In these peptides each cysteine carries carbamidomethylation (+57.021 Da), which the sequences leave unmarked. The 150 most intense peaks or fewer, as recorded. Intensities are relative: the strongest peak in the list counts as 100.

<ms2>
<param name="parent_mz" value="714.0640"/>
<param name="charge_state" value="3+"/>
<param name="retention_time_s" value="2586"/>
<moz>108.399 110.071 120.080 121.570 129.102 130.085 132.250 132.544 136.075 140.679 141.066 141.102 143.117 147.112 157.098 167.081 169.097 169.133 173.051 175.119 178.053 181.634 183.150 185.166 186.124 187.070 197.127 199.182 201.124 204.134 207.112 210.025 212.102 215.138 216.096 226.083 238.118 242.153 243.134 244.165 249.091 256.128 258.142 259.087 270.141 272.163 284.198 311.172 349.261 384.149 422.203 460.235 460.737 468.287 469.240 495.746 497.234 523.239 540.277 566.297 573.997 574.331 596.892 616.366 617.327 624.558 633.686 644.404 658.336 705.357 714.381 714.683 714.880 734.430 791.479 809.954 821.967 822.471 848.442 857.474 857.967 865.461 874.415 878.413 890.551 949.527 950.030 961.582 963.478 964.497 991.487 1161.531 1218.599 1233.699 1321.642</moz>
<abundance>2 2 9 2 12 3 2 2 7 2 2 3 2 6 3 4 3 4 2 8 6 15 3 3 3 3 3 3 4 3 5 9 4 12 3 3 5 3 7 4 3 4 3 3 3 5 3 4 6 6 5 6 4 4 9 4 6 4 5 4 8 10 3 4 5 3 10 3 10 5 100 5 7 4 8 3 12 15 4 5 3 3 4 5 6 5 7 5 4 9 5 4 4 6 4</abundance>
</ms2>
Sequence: LEPSAPVNVGNTAVFLQAGKK
Assignment confidence: very strong
Could also be: none
Mods: none | Formula: C96H158N26O29 | Precursor mass error: +0.6 ppm | Matched intensity: 26% | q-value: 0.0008 | From protein: MICAL-like protein 2 (Micall2, Q3TN34) | Protein positions: 634-654 | Species: Mus musculus
Ion assignments: 120.080 -> imm. F, 129.102 -> y1-H2O, 130.085 -> y1-NH3, 147.112 -> y1, 215.138 -> a2, 238.118 -> int PSA-H2O, 243.134 -> b2, 256.128 -> int PSA, 272.163 -> int TAV, 311.172 -> int PVN, 644.404 -> y6, 791.479 -> y7, 821.967 -> y16^2, 822.471 -> y16^2+i, 857.474 -> y17^2, 890.551 -> y8, 949.527 -> y19^2, 950.030 -> y19^2+i, 961.582 -> y9, 964.497 -> b10, 1233.699 -> y12

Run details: The specimen is from Mus musculus. Sample conditions: material: keratinocytes; genotype: Cre-inducible TurboID-MAP3K1 transgenic. The digesting enzyme was trypsin. MS instrument: Orbitrap Eclipse | fragmentation: HCD.